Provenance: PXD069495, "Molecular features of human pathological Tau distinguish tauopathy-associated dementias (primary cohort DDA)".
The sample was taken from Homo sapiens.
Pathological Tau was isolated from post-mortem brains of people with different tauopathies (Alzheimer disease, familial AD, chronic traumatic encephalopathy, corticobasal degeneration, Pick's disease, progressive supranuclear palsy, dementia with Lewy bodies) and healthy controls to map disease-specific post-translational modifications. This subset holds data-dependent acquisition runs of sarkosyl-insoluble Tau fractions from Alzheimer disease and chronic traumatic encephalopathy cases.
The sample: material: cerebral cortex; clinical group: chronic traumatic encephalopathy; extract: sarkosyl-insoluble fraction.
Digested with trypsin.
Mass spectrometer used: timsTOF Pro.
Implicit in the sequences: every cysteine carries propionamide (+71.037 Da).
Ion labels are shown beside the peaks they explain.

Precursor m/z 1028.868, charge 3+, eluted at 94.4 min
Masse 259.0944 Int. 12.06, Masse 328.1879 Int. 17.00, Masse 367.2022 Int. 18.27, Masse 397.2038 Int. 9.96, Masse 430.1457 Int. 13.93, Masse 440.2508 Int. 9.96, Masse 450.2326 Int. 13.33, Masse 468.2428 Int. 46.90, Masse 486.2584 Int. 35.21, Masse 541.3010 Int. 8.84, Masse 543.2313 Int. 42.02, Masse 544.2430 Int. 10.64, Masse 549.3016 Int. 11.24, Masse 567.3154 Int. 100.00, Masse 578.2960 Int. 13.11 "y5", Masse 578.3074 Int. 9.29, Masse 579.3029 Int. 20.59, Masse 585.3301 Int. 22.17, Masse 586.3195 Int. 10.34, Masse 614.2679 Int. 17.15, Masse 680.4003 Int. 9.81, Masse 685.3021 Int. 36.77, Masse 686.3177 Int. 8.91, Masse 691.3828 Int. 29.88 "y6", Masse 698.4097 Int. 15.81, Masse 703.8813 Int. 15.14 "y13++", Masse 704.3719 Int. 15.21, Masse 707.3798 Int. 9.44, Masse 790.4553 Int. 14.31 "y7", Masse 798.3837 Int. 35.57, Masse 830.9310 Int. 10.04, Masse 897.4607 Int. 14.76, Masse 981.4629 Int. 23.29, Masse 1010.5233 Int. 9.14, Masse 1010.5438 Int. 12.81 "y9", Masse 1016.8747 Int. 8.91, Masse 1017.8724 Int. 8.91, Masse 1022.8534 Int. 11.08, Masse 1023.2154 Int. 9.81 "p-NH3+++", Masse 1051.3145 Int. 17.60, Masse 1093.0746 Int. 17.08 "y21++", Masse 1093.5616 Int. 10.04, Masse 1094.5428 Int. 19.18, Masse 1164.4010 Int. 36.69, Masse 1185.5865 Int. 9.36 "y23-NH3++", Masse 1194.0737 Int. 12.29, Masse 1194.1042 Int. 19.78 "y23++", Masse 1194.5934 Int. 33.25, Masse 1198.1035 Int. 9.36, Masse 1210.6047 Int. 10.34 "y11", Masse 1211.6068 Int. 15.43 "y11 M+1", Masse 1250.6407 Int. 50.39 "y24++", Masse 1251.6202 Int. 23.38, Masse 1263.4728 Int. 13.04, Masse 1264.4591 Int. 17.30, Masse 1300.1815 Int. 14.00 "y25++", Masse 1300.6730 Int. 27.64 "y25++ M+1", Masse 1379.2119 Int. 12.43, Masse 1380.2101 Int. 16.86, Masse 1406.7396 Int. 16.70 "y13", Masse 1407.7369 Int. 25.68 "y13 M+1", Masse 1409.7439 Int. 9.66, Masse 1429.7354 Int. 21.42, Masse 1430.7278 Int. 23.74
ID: TLTGIVIDSGDGVTHVIPVAEGYVIGSCIK
How sure: 90%
Runners-up: none
PTMs: only the fixed ones | Formula: C137H226N34O44S | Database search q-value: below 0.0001 | Residues the ladder does not order: T1-I5, D8-S9, G10-I17, P18-V19, A20-E21, G22-Y23, G26-K30